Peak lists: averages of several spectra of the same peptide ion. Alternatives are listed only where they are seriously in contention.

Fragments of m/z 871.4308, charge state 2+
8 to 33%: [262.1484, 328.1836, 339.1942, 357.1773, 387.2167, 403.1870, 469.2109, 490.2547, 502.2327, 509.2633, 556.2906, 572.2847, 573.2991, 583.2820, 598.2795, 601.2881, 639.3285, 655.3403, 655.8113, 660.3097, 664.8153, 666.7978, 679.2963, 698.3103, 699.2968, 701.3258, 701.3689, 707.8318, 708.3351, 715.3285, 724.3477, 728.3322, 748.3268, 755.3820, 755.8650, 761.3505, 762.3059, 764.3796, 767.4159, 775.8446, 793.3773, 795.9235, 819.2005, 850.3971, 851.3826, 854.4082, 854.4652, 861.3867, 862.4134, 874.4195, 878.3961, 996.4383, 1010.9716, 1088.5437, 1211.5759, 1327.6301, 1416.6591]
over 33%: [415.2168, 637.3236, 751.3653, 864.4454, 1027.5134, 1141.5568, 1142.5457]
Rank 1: VDLSWNYLNFDLSR 99%
Intensity explained: 63%
Order not shown by the fragments: V1-D2, D11-L12, S13-R14
Annotation: {"y9+": 1141.5568, "y7+": 864.4454, "y5+": 637.3236, "y6+": 751.3653, "y8+": 1027.5134, "b4+": 415.2168, "y9+ isotope": 1142.5457, "b7+": 878.3961, "b6+": 715.3285, "y4+": 490.2547, "y12++": 764.3796, "y10+": 1327.6301, "precursor-H2O++": 862.4134, "a7+": 850.3971, "b5+": 601.2881, "b5-H2O+": 583.2820, "a4+": 387.2167, "y2+": 262.1484, "y11++ isotope": 708.3351, "b6-NH3+": 698.3103, "int(DLSW)": 502.2327, "y12-NH3++": 755.8650, "b7-NH3+": 861.3867, "y12-H2O++": 755.3820, "a5+": 573.2991, "y11++": 707.8318, "b3+": 328.1836, "y10-NH3++": 655.8113}

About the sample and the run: Taxon: Zea mays. The data were collected using CID fragmentation.